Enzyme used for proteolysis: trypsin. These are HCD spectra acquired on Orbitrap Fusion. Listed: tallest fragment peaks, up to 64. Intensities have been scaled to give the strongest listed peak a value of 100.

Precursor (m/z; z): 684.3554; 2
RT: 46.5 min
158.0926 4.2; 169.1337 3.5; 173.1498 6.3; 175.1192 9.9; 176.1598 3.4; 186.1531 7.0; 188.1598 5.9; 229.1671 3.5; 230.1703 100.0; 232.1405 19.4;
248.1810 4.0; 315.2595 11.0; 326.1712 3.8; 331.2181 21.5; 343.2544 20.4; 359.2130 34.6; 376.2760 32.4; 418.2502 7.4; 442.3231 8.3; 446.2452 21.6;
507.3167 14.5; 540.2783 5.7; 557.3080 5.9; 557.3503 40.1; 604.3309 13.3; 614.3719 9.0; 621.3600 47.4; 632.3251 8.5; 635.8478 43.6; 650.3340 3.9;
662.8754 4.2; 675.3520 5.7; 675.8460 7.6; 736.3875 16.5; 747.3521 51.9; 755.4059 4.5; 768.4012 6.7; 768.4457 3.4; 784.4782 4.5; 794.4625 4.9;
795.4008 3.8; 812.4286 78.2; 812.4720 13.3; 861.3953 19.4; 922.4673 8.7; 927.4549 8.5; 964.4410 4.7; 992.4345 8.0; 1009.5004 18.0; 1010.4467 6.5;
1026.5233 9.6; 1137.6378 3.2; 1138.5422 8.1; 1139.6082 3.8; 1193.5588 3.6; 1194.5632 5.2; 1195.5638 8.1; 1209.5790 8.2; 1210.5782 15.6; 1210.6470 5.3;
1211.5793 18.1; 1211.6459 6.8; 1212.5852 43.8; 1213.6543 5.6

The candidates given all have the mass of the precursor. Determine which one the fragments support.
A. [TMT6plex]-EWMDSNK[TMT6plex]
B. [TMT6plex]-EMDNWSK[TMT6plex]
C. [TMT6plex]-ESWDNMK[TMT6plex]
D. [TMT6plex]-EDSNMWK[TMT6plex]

(C)
The b and y ions that match come to 4 for A, 4 for B, 12 for C and 4 for D.

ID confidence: 0.99
Ions assigned: intact tag at 230.1703 | b(4) at 747.3521 | y(3) at 621.3600 | b(1) at 359.2130 | y(1) at 376.2760 | b(2) at 446.2452 | a(1) at 331.2181 | b(5) at 861.3953 | y(6) at 1009.5004 | y(4) at 736.3875 | y(2) at 507.3167 | a(3) at 604.3309 | y(5) at 922.4673 | b(3) at 632.3251 | b(6) at 992.4345 | parent-NH3++ at 675.8460 | a(2) at 418.2502 | parent-H2O++ at 675.3520 | a(6) at 964.4410